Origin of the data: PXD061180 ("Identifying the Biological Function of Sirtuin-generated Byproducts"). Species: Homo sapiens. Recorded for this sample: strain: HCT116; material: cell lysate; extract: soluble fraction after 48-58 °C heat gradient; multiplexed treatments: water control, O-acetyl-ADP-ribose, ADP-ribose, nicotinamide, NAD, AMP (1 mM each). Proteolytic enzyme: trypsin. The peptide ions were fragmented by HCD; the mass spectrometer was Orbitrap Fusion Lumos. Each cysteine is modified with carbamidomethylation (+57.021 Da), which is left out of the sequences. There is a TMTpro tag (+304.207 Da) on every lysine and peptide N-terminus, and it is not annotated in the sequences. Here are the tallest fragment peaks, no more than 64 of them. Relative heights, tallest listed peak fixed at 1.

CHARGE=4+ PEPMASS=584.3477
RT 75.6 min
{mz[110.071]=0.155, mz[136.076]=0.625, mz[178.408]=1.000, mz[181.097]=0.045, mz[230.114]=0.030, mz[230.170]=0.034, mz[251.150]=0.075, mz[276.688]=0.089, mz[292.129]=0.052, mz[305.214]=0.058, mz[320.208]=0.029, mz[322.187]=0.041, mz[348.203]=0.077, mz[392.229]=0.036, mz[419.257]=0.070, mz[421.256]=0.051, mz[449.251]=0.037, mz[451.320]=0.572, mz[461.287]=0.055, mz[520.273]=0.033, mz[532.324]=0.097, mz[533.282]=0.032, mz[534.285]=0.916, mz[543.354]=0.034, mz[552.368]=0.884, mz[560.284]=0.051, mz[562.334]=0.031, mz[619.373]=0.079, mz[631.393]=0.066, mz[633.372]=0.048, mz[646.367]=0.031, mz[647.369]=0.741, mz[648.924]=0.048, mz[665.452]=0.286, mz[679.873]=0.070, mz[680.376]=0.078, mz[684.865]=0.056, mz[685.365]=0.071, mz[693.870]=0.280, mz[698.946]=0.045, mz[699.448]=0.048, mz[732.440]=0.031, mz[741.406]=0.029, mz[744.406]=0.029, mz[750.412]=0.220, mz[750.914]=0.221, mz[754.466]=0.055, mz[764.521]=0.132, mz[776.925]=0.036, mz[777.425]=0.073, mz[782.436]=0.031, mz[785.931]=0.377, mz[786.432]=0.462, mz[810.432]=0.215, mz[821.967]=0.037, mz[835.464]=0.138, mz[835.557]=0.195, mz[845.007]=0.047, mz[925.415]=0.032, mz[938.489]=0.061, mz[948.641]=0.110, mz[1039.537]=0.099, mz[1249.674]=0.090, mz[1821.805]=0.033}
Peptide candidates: {"NDLYQTPLHLAVITK": "99%"}
Modifications: only the fixed ones
Matched intensity: 82%
Backbone bonds with an ion: 13 of 14
Protein match: Nuclear factor NF-kappa-B p105 subunit (NFKB1, P19838)
Species: Homo sapiens
Precursor neutral mass: 2333.362 Da
Labelled peaks:
110.071	imm. H
136.076	imm. Y
230.114	internal QT
251.150	internal LH
276.688	y2^2
292.129	internal YQ
305.214	intact tag
322.187	internal HLA
348.203	internal PLH
419.257	b1
421.256	internal HLAV
449.251	internal TPLH
451.320	y1
461.287	internal PLHL
532.324	internal PLHLA
534.285	b2
543.354	y7^2
552.368	y2
619.373	a3
631.393	internal PLHLAV
647.369	b3
665.452	y3
684.865	b9-H2O^2
685.365	b9-H2O^2 13C
693.870	b9^2
698.946	y10^2
699.448	y10^2 13C
741.406	b10-H2O^2
750.412	b10^2
750.914	b10^2 13C
754.466	y11-NH3^2
764.521	y4
776.925	b11-H2O^2
777.425	b11-NH3^2
782.436	a4
785.931	b11^2
786.432	b11^2 13C
810.432	b4
835.464	b12^2
835.557	y5
938.489	b5
948.641	y6
1039.537	b6
1249.674	b8